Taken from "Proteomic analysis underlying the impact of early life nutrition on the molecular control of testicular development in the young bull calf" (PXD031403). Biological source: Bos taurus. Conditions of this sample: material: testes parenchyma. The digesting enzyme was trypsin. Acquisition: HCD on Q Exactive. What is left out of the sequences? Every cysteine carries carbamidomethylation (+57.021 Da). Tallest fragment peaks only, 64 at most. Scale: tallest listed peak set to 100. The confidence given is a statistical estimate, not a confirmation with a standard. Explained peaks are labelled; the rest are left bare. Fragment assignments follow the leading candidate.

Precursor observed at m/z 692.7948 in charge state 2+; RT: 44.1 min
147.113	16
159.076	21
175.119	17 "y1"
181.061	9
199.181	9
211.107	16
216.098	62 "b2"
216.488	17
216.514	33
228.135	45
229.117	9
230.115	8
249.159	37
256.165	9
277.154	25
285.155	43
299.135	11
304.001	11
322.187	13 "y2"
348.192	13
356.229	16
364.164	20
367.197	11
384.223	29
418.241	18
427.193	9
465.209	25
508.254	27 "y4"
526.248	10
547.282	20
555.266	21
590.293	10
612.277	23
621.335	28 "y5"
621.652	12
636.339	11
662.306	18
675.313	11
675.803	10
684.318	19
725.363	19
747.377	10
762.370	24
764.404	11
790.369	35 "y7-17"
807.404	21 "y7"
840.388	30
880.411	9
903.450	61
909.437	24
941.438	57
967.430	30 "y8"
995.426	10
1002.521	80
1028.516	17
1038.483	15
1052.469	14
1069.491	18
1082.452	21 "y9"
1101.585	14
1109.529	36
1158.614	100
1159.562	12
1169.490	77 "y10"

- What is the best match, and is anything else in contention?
  SQSDCGELGEFR, probability 99%
Likely also present: TGGTQTDLFTCGK/2 at m/z 693.32, with 147.11 -> y1, 159.08 -> b2, 364.16 -> y3, 465.21 -> y4, 612.28 -> y5, 725.36 -> y6, 840.39 -> y7, 941.44 -> y8, 1069.49 -> y9